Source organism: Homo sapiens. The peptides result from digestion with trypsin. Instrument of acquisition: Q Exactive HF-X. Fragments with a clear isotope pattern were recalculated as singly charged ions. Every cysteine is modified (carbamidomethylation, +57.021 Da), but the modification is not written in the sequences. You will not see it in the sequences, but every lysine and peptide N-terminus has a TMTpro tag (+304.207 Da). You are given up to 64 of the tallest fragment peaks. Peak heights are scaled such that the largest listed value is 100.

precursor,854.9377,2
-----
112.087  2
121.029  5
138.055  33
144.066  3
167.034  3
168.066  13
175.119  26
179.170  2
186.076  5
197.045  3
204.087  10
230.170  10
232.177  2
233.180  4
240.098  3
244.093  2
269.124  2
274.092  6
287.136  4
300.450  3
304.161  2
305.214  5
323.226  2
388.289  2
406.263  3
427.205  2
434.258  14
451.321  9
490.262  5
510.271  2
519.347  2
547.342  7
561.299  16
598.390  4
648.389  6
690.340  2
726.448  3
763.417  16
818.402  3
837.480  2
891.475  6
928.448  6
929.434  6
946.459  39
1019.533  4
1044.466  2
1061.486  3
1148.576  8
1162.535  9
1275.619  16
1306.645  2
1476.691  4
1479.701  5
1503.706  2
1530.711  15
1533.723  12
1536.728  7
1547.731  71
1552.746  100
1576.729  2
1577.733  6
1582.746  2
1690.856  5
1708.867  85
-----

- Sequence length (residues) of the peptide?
  Residue count: 12.

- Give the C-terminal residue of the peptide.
  Arginine (R)

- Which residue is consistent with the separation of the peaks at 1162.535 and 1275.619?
  The observed gap, 113.084, agrees with the residue mass of leucine or isoleucine (L/I), 113.084.

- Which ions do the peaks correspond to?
  175.119 (y1) | 304.161 (y2) | 490.262 (y4) | 561.299 (y5) | 690.340 (y6) | 818.402 (y7) | 946.459 (y8) | 1061.486 (y9) | 1162.535 (y10) | 1275.619 (y11) | 434.258 (b1) | 547.342 (b2) | 648.389 (b3) | 763.417 (b4) | 891.475 (b5) | 1019.533 (b6) | 1148.576 (b7) | 1306.645 (b9) | 287.136 (y2-NH3) | 928.448 (y8-H2O) | 929.434 (y8-NH3) | 1044.466 (y9-NH3) | 406.263 (a1) | 519.347 (a2) | 1708.867 (precursor) | 112.087 (R-NH3 immonium) | 305.214 (tag ion)

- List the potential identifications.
  ELTN[+0.9840]QQEASVER (confidence 99%)

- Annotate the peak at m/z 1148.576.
  Assignment for m/z 1148.576: b7, i.e. the first 7 residues (ELTNQQE), charge 1+.